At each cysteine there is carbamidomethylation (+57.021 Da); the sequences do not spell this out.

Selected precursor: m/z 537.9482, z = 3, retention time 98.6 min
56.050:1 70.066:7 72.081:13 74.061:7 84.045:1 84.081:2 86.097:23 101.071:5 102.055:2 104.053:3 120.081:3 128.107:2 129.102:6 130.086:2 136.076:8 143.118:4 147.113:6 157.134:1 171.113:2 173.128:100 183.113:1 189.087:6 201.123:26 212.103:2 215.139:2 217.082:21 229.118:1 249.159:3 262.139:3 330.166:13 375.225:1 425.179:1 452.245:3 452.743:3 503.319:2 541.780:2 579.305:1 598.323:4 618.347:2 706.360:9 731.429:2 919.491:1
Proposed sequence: TVSELYGMLDKLDK
Estimated confidence: 0.99
Also possible: n/a
Mods: none
Elemental formula: C71H118N16O24S
Precursor mass error: +0.1 ppm
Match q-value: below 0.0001
From protein: Thiol-specific antioxidant protein 3 (CNAG_06917, J9VIY0)
Protein's organism: Cryptococcus neoformans
Residues the ladder does not order: T1-V2, S3-E4, G7-M8
Peak labels:
147.113: y1
74.061: y1 2+
262.139: y2
375.225: y3
503.319: y4
618.347: y5
731.429: y6
919.491: y8
541.780: y9 2+
598.323: y10 2+
706.360: y12 2+
201.123: b2
129.102: y1-H2O
130.086: y1-NH3
183.113: b2-H2O
173.128: a2
189.087: int SE-CO
217.082: int SE
229.118: int LD
330.166: int SEL
72.081: immonium V
84.045: immonium E-H2O
84.081: immonium K-NH3
86.097: immonium L/I
102.055: immonium E
104.053: immonium M
136.076: immonium Y

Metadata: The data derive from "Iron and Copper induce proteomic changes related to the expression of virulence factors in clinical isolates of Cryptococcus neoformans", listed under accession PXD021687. The sample is from Cryptococcus neoformans VNI. Digestion: trypsin. The experiment used Q Exactive HF as its mass spectrometer.